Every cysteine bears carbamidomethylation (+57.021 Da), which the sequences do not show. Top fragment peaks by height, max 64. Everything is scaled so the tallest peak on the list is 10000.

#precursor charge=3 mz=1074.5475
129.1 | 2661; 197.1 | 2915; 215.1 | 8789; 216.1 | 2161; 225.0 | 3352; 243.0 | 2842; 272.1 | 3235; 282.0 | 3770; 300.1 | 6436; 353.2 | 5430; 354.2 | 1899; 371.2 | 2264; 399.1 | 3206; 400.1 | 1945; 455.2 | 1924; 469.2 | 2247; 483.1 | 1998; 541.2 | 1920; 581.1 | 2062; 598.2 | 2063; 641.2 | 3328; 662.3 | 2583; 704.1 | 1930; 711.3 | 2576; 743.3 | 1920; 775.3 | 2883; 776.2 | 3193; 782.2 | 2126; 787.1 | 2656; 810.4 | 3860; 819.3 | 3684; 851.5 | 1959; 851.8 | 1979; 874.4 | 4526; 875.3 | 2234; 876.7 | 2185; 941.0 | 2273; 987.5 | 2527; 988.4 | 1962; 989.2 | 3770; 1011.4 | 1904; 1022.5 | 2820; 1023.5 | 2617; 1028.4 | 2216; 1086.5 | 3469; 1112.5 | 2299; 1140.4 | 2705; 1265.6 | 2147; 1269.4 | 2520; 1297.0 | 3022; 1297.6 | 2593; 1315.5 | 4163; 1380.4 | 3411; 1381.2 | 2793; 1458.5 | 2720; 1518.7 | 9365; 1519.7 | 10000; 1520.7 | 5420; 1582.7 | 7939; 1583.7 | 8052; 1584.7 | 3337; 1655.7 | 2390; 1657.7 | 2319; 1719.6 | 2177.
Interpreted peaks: 272.1 y2 +PR; 662.3 y5 +EM(ox)N; 775.3 y6 +I; 874.4 y7 +V; 987.5 y8 +I; 1086.5 y9 +V; 1582.7 y14; 1297.0 y24 2+; 243.0 b2 +EI; 300.1 b3 +G; 399.1 b4 +V; 743.3 b8; 1011.4 b20 2+; 851.5 y15-H2O 2+; 225.0 b2-H2O; 282.0 b3-H2O; 1315.5 b13-NH3; 215.1 a2; 371.2 a4; 875.3 y7 isotope; 988.4 y8 isotope; 1583.7 y14 isotope
Putative IDs:
- EIGVETGGSNIQFAVHPLNGDVIVIEM(ox)NPR (high, 90%)
PTMs: oxidation on M27; Chemical formula: C140H225N39O46S; Theoretical neutral mass: 3220.6187 Da; Precursor mass error: +0.6 ppm; Cleavages seen: 13 of 29; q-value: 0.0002; Precursor neutral mass: 3220.621 Da; Order taken from the database: E1-I2, E5-T6, S9-H16, P17-G20, E26-N28, P29-R30

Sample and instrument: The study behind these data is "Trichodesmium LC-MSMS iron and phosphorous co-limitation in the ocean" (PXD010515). The sample comes from Trichodesmium erythraeum IMS101. Sample conditions: strain: IMS101. Cleaved with trypsin. Source instrument: Orbitrap Fusion. Fragment masses are of low resolution, good to about 0.5 m/z.